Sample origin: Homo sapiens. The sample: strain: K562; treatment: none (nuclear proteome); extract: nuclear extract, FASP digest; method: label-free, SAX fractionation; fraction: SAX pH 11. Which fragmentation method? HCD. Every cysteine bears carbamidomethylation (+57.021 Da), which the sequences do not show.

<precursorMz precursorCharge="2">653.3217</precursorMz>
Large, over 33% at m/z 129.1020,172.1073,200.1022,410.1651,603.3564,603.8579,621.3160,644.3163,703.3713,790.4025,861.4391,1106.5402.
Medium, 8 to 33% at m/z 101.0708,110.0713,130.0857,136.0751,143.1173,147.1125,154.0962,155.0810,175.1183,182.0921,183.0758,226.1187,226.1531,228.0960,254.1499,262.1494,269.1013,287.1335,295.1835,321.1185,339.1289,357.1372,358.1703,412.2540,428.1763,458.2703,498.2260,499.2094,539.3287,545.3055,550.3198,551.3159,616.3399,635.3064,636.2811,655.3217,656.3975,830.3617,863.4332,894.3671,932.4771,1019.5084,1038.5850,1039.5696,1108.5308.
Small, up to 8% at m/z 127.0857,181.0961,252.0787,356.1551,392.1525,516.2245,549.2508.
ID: QASSAASSASPVSR - 99%
Modified residues: none; Calculated mass: 1304.6321 Da; Matched intensity: 49%; Backbone bonds with an ion: 11 of 13; From protein: DNA repair protein XRCC1 (XRCC1, P18887); Protein's organism: Homo sapiens; Observed mass: 1304.629 Da; Residues the ladder does not order: Q1-A2, P11-V12
Identified fragments: 175.1183 = y1; 262.1494 = y2; 458.2703 = y4; 545.3055 = y5; 616.3399 = y6; 703.3713 = y7; 790.4025 = y8; 861.4391 = y9; 932.4771 = y10; 1019.5084 = y11; 1106.5402 = y12; 200.1022 = b2; 287.1335 = b3; 182.0921 = b2-H2O; 183.0758 = b2-NH3; 356.1551 = b4-H2O; 357.1372 = b4-NH3; 428.1763 = b5-NH3; 498.2260 = b6-H2O; 499.2094 = b6-NH3; 830.3617 = b10-H2O; 101.0708 = a1; 172.1073 = a2; 644.3163 = p-H2O^2